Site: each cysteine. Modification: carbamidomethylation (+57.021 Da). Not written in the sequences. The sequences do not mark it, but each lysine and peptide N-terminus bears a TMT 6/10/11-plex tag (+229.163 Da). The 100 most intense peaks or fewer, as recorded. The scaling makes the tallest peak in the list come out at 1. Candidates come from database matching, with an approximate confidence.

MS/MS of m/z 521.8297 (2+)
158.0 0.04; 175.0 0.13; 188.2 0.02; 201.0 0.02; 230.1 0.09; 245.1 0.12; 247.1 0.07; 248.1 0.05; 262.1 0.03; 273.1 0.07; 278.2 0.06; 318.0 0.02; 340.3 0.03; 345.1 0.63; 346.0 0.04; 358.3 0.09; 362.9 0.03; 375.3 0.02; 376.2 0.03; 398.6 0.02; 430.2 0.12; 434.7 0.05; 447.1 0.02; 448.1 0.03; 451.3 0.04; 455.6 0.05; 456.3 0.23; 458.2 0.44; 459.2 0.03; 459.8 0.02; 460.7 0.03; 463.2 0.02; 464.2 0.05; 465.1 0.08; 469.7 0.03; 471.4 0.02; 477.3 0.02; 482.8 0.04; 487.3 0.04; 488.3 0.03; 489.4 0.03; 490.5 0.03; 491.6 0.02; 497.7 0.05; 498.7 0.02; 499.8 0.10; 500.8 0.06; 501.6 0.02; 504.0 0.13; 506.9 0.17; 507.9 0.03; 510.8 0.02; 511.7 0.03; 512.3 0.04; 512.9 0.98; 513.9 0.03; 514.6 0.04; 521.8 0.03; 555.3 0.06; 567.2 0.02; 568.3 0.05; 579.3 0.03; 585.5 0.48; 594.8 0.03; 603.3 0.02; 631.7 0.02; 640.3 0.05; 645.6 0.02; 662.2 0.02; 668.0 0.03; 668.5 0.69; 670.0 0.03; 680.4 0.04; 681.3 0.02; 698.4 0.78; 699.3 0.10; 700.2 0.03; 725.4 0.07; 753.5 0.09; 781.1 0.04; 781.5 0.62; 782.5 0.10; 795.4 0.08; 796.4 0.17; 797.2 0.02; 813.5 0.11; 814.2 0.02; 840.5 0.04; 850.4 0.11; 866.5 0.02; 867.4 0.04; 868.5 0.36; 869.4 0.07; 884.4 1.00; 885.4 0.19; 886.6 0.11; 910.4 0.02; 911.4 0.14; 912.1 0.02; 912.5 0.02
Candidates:
1. DIPLLSR	high, 99%
Modified residues: only the fixed ones; Chemical formula: C44[13C]4H84N11[15N]O13; Calculated mass: 1041.6385 Da; Matched intensity: 57%; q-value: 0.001; Neutral mass: 1041.645 Da; Order not shown by the fragments: none
Peak annotations: 158.0 = y(1)-NH3, 175.0 = y(1), 245.1 = y(2)-NH3 or y(4)++, 262.1 = y(2), 345.1 = b(1), 358.3 = y(3)-NH3, 375.3 = y(3), 430.2 = a(2), 458.2 = b(2), 459.2 = b(2) isotope, 512.9 = p-H2O++, 555.3 = b(3), 568.3 = y(5)-NH3, 585.5 = y(5), 668.5 = b(4), 680.4 = y(6)-H2O, 698.4 = y(6), 699.3 = y(6) isotope, 753.5 = a(5), 781.5 = b(5), 782.5 = b(5) isotope, 850.4 = b(6)-H2O, 868.5 = b(6), 869.4 = b(6) isotope

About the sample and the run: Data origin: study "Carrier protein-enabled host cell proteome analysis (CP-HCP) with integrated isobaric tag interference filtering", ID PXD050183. Organism(s): Escherichia coli. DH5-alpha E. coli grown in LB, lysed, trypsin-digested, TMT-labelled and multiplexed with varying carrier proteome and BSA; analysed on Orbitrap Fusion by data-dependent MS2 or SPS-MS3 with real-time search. Conditions of this sample: strain: DH5-alpha; material: cell lysate digest; medium: LB broth. Proteins were digested with trypsin. Instrument: Orbitrap Fusion, CID. Fragment masses are of low resolution, good to about 0.5 m/z.